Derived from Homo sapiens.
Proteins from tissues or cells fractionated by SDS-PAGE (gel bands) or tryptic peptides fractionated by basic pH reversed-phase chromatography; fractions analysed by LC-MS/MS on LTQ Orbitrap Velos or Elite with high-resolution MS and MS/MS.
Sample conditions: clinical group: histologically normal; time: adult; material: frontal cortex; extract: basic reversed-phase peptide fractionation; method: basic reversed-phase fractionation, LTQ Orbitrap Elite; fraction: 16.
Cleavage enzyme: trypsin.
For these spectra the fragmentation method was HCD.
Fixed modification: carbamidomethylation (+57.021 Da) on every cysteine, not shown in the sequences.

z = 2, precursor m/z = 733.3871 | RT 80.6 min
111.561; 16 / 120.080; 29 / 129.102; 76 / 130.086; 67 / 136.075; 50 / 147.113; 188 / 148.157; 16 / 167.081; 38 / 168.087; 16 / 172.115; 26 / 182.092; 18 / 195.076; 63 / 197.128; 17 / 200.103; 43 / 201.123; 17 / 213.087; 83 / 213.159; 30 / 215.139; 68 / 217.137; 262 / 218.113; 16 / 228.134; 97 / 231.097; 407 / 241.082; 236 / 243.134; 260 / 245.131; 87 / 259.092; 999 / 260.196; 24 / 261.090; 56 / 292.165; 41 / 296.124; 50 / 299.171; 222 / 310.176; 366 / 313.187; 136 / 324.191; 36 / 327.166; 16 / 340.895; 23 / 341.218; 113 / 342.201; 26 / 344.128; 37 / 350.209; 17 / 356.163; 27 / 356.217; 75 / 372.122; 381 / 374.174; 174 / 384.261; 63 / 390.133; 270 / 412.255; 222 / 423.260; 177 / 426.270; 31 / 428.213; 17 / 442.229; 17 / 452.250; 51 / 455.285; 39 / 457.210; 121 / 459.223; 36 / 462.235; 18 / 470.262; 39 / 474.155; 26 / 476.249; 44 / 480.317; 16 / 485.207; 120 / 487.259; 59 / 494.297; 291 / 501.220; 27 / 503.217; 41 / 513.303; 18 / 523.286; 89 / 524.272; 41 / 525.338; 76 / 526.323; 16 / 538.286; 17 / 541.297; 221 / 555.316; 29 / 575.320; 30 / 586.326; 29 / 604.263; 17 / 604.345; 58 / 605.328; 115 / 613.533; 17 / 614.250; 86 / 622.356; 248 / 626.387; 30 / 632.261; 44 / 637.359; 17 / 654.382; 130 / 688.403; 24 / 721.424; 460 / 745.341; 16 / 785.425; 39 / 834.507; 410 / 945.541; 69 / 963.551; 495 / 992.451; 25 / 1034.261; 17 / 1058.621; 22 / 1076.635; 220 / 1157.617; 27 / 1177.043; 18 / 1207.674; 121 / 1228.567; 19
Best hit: EEMLEIVQAIYK
Est. probability: 90%
Close rivals: none in contention
Modified residues: none | Error: +4.2 ppm | Observed mass: 1464.760 Da | Residues the ladder does not order: none
Marked peaks: 129.102 (y1-H2O), 130.086 (y1-NH3), 136.075 (imm Y), 147.113 (y1), 200.103 (int. QA), 213.159 (int. IV), 215.139 (int. LE-CO), 217.137 (int. ML-CO), 228.134 (int. VQ), 231.097 (a2), 241.082 (b2-H2O), 243.134 (int. LE), 245.131 (int. ML), 259.092 (b2), 261.090 (int. EM), 292.165 (y2-H2O), 299.171 (int. VQA), 310.176 (y2), 313.187 (int. QAI), 324.191 (int. EIV-H2O), 341.218 (int. IVQ), 342.201 (int. EIV), 356.163 (int. EML-H2O), 356.217 (int. LEI), 372.122 (b3-H2O), 374.174 (int. EML), 390.133 (b3), 412.255 (int. IVQA), 423.260 (y3), 455.285 (int. LEIV), 470.262 (int. EIVQ), 476.249 (int. QAIY), 485.207 (b4-H2O), 487.259 (int. MLEI), 494.297 (y4), 503.217 (b4), 604.263 (a5), 604.345 (y10^2), 605.328 (y5-NH3), 614.250 (b5-H2O), 622.356 (y5), 632.261 (b5), 721.424 (y6), 745.341 (b6), 834.507 (y7), 945.541 (y8-H2O), 963.551 (y8), 1058.621 (y9-H2O), 1076.635 (y9), 1207.674 (y10)